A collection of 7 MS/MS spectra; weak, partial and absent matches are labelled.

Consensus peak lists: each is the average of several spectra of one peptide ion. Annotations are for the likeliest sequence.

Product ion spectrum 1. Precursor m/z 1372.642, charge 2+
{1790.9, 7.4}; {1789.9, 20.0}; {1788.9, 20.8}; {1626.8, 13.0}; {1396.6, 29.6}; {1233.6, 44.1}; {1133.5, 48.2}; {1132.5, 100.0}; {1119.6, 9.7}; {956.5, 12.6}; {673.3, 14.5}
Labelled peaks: 673.3 -> y6 | 1132.5 -> y10 | 1233.6 -> y11 | 1396.6 -> y12 | 1788.9 -> y15 | 956.5 -> b8 | 1119.6 -> b9 | 1133.5 -> y10 isotope | 1789.9 -> y15 isotope
Assignment: NLMENPAWYTQYTPYQAEIAQGR
Probability: 0.90
Modified residues: none
Bond coverage: 6 of 22

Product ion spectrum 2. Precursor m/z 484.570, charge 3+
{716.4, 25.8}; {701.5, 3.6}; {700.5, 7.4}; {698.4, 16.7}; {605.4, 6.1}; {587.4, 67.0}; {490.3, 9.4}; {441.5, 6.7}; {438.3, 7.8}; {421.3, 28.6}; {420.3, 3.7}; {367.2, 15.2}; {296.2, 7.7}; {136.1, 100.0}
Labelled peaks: 367.2 -> y3 | 587.4 -> y5 | 716.4 -> y6 | 421.3 -> b3 | 698.4 -> y6-H2O | 136.1 -> imm. Y
Assignment: PHWITTEYGGYK
Probability: 0.90
Modified residues: none
Bond coverage: 4 of 11

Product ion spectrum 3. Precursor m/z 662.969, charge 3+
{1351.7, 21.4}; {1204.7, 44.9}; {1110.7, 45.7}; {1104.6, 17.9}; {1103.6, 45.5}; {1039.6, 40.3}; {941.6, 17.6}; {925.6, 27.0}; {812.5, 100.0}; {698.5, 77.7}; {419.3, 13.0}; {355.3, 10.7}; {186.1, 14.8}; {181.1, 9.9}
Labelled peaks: 698.5 -> y6 | 1103.6 -> y9 | 1204.7 -> y10 | 1351.7 -> y11 | 1104.6 -> y9 isotope
Assignment: LMDM(ox)EFTYELHELSGR
Probability: 0.45
Competing matches: LM(ox)DMEFTYELHELSGR [0.45]

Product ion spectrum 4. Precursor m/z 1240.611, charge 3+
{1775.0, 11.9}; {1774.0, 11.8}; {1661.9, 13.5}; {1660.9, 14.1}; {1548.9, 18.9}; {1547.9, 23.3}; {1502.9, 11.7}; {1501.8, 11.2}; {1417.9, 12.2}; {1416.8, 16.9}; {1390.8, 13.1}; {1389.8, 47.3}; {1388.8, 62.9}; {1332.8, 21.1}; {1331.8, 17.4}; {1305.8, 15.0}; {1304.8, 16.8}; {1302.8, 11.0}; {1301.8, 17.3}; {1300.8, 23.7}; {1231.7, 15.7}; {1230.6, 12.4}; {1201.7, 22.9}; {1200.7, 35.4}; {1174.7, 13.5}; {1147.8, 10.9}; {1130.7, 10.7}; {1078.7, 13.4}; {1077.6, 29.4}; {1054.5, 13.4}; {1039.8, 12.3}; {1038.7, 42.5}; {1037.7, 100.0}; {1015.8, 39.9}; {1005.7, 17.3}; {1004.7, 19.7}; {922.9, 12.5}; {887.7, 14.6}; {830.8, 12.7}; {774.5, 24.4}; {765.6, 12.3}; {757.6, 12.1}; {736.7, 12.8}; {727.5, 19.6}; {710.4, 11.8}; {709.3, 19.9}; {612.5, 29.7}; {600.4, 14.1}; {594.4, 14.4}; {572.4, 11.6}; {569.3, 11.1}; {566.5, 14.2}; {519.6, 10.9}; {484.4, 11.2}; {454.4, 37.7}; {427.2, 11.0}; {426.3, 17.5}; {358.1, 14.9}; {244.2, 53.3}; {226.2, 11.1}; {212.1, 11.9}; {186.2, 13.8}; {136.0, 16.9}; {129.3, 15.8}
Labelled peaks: 244.2 -> y2 | 454.4 -> y4 | 612.5 -> y6 | 727.5 -> y7 | 1037.7 -> y10 | 519.6 -> y10 2+ | 1200.7 -> y11 | 1331.8 -> y12 | 1388.8 -> y13 | 1501.8 -> y14 | 358.1 -> b3 | 600.4 -> b5 | 1004.7 -> b8 | 1230.6 -> b10 | 1416.8 -> b12 | 1547.9 -> b13 | 774.5 -> b13 2+ | 1660.9 -> b14 | 1774.0 -> b15 | 887.7 -> b15 2+ | 1015.8 -> b18 2+ | 594.4 -> y6-H2O | 226.2 -> y2-H2O or b2-NH3 | 136.0 -> imm. Y | 1038.7 -> y10 isotope | 1201.7 -> y11 isotope | 1389.8 -> y13 isotope | 1417.9 -> b12 isotope | 1502.9 -> y14 isotope | 1548.9 -> b13 isotope | 1661.9 -> b14 isotope | 1775.0 -> b15 isotope
Assignment: LEDLETFRPEEGMILAN(deam)ATSLGMYPNVDGTPIPK
Probability: 0.70
Competing matches: LEDLETFRPEEGMILANATSLGMYPN(deam)VDGTPIPK [0.25]

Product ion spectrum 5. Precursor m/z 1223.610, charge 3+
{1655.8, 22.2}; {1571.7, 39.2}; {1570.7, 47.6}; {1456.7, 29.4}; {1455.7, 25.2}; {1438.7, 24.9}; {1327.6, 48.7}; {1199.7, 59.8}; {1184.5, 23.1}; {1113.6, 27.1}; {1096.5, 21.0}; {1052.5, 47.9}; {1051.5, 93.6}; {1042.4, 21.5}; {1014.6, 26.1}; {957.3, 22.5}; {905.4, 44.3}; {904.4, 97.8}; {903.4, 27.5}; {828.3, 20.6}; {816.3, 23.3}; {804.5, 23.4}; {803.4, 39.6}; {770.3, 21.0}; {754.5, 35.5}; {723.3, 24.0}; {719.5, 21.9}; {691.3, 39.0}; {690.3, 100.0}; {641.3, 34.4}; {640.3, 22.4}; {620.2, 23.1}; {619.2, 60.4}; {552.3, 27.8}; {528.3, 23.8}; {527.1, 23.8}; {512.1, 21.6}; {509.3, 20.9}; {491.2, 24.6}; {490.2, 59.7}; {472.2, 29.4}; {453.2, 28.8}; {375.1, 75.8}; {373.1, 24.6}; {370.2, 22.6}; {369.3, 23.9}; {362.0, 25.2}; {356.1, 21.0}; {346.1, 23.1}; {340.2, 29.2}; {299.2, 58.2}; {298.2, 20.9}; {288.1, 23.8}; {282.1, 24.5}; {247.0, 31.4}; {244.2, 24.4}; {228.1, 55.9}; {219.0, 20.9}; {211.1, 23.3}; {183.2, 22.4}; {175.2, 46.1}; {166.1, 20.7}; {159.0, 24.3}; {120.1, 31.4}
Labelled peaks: 175.2 -> y1 | 288.1 -> y2 | 375.1 -> y3 | 490.2 -> y4 | 619.2 -> y5 | 690.3 -> y6 | 803.4 -> y7 | 904.4 -> y8 | 1051.5 -> y9 | 1327.6 -> y11 | 1455.7 -> y12 | 1570.7 -> y13 | 228.1 -> b2 | 299.2 -> b3 | 641.3 -> b7 | 1014.6 -> b10 | 828.3 -> b16 2+ | 472.2 -> y4-H2O | 1438.7 -> y12-NH3 | 211.1 -> b2-NH3 | 282.1 -> b3-NH3 | 453.2 -> b5-H2O | 552.3 -> b6-H2O | 770.3 -> b8-H2O | 120.1 -> imm. F | 491.2 -> y4 isotope | 620.2 -> y5 isotope | 691.3 -> y6 isotope | 804.5 -> y7 isotope | 905.4 -> y8 isotope | 1052.5 -> y9 isotope | 1571.7 -> y13 isotope
Assignment: LNAATVAFLLEHSSAEVVM(ox)VDQEFFTLAEDSLR
Probability: 0.99
Modified residues: oxidation on M19
Bond coverage: 17 of 32

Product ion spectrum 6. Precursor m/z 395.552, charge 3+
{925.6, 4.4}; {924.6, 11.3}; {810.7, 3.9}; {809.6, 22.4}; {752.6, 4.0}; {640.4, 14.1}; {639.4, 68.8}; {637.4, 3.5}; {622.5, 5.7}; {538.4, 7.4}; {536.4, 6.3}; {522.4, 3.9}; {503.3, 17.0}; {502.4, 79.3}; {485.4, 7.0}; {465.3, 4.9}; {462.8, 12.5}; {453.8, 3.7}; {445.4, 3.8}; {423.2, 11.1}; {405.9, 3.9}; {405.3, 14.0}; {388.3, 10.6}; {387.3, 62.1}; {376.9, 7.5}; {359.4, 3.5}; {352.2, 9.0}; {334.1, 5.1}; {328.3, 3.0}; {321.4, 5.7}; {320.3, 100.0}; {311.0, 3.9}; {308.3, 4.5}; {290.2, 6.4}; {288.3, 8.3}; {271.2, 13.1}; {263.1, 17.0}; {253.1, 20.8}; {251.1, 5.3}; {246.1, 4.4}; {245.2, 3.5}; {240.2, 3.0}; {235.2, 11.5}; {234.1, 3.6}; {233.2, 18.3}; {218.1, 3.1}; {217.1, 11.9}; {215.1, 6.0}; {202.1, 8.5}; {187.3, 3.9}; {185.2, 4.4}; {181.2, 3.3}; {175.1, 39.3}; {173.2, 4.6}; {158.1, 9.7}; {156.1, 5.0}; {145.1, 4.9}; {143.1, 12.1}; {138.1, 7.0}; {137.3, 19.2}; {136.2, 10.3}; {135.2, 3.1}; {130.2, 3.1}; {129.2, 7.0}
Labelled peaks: 175.1 -> y1 | 288.3 -> y2 | 387.3 -> y3 | 502.4 -> y4 | 639.4 -> y5 | 320.3 -> y5 2+ | 752.6 -> y6 | 376.9 -> y6 2+ | 809.6 -> y7 | 924.6 -> y8 | 462.8 -> y8 2+ | 536.4 -> y9 2+ | 217.1 -> b4 2+ | 158.1 -> y1-NH3 | 485.4 -> y4-NH3 | 233.2 -> a2 | 405.3 -> y7 2+ or a4 | 388.3 -> y3 isotope | 503.3 -> y4 isotope | 640.4 -> y5 isotope | 810.7 -> y7 isotope | 925.6 -> y8 isotope
Assignment: LFDGLHDVLR
Probability: 0.99
Modified residues: none
Bond coverage: 9 of 9

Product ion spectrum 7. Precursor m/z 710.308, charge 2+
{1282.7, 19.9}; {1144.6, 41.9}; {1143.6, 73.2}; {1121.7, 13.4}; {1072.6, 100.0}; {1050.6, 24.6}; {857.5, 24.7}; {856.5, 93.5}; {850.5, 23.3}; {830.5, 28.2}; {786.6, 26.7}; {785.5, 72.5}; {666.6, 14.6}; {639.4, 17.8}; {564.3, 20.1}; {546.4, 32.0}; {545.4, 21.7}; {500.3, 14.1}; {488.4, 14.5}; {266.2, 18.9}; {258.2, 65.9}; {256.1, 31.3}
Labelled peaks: 785.5 -> y6 | 856.5 -> y7 | 1072.6 -> y9 | 1143.6 -> y10 | 564.3 -> b5 | 258.2 -> y2-NH3 | 546.4 -> b5-H2O | 786.6 -> y6 isotope | 857.5 -> y7 isotope | 1144.6 -> y10 isotope
Assignment: M(ox)EASEAFEAYQK
Probability: 0.90
Modified residues: oxidation on M1
Bond coverage: 4 of 11

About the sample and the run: organism=Zea mays. Acquired with HCD fragmentation. Fragments were measured at unit resolution, so match them within 0.5 m/z.